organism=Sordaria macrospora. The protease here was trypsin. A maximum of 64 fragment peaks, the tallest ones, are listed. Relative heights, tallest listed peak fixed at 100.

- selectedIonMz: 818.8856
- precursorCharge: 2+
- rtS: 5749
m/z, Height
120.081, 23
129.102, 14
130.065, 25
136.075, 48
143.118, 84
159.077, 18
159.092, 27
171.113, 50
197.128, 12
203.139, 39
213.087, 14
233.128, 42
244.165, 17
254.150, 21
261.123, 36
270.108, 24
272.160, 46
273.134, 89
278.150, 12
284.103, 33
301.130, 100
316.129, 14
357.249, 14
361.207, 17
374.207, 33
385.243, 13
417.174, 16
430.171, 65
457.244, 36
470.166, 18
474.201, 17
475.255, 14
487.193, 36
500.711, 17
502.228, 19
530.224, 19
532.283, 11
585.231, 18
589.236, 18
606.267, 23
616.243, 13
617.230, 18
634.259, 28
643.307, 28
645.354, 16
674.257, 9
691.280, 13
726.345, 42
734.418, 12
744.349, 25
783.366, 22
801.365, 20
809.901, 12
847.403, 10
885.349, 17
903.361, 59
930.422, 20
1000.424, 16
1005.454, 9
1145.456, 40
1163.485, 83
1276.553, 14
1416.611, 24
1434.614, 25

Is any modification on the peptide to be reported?
No reportable modification.

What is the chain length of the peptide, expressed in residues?
15 residues in total.

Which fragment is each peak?
- 203.139: y2 +IA
- 361.207: y4 +TG
- 734.418: y7 +PYL
- 301.130: b2 +NW
- 430.171: b3 +E
- 487.193: b4 +G
- 634.259: b5 +F
- 691.280: b6 +G
- 903.361: b8 +PD
- 1000.424: b9 +P
- 1163.485: b10 +Y
- 1276.553: b11 +L
- 1434.614: b13 +TG
- 284.103: b2-NH3
- 470.166: b4-NH3
- 616.243: b5-H2O
- 617.230: b5-NH3
- 674.257: b6-NH3
- 885.349: b8-H2O
- 1145.456: b10-H2O
- 1416.611: b13-H2O
- 273.134: a2
- 606.267: a5
- 143.118: int. GI-CO
- 159.077: int. TG
- 171.113: int. GI
- 213.087: int. PD
- 233.128: int. PY-CO
- 254.150: int. LTG-H2O
- 261.123: int. PY
- 270.108: int. GPD
- 272.160: int. LTG
- 316.129: int. WE
- 374.207: int. PYL
- 385.243: int. LTGI
- 417.174: int. FGPD
- 475.255: int. PYLT
- 120.081: Imm-F
- 136.075: Imm-Y
- 159.092: Imm-W

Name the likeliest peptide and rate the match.
#1 NWEGFGPDPYLTGIA, probability 99%